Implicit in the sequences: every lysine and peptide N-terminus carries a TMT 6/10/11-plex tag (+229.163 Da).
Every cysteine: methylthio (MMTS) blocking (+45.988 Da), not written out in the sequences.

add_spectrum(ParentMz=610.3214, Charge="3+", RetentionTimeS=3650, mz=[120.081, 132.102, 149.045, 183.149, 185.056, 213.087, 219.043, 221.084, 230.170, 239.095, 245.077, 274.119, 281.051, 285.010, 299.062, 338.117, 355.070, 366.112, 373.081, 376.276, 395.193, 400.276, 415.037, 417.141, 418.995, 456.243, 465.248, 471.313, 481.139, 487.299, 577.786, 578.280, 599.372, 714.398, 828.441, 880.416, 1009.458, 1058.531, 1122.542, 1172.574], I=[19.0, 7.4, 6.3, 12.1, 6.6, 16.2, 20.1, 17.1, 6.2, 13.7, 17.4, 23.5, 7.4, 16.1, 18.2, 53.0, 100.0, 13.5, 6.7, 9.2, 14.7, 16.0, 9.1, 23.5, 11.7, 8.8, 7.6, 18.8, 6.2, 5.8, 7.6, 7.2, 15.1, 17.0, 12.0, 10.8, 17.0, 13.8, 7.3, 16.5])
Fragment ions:
ion	m/z
y1	132.102
whole tag	230.170
b2	400.276
b3	471.313
b4	599.372
b5	714.398
b6	828.441
b8	1058.531
b9	1172.574
Best match: AVAQDNTENPDLSII
Certainty: near certain, 99%
Modifications: only the fixed ones
Chemical formula: C75[13C]4H130N19[15N]O29
Backbone bonds with an ion: 8 of 14
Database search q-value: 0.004
Precursor neutral mass: 1827.942 Da
Residues the ladder does not order: A1-V2, T7-E8, P10-I14

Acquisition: Species sampled: Mus musculus. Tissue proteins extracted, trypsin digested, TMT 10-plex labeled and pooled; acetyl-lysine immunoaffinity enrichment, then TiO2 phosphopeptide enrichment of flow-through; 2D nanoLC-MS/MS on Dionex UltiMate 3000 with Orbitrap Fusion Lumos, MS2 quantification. Protease used: trypsin. Recorded on Orbitrap Fusion Lumos.